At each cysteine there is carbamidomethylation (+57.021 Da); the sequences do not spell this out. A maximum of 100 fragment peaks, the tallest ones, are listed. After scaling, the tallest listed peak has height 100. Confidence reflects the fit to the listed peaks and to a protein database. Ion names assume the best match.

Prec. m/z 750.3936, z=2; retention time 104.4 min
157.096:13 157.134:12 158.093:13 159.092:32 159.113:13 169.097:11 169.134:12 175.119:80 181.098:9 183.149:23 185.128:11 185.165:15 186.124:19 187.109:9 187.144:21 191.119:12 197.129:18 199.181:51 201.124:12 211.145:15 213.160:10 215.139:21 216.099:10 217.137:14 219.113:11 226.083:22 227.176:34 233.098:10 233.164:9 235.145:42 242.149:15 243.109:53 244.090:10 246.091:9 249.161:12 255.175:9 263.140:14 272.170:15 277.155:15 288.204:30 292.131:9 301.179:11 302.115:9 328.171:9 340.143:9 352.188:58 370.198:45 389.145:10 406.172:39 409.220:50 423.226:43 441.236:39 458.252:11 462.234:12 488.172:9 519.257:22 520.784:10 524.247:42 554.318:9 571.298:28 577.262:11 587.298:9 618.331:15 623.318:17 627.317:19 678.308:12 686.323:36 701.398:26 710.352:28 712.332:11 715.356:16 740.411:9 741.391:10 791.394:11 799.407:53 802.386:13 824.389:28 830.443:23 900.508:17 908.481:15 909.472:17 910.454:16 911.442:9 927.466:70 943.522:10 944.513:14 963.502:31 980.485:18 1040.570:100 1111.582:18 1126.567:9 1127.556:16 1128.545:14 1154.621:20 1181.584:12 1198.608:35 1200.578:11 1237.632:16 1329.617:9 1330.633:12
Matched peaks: 175.12 = y1; 288.20 = y2; 701.40 = y6; 830.44 = y7; 943.52 = y8; 1040.57 = y9; 520.78 = y9 2+; 1154.62 = y10; 215.14 = b2; 799.41 = b7; 158.09 = y1-NH3; 197.13 = b2-H2O; 328.17 = b3-H2O; 187.14 = a2; 741.39 = precursor-H2O 2+
Assignment: ITMNPLEGIQDLR, 90%
Modifications: none; Precursor error: -5.8 ppm; Share of listed intensity explained: 21%; Bonds covered: 8 of 12; Protein: Sucrose-6-phosphate hydrolase (BmSuc1, B2DD57); Precursor neutral mass: 1498.773 Da; Order taken from the database: I1-T2, G8-D11

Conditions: Biological source: Bombyx mori. Recorded for this sample: material: whole animal; time: egg, freshly laid (white); stage: egg. Proteolysis: trypsin. Measured on Orbitrap Exploris 480 (HCD).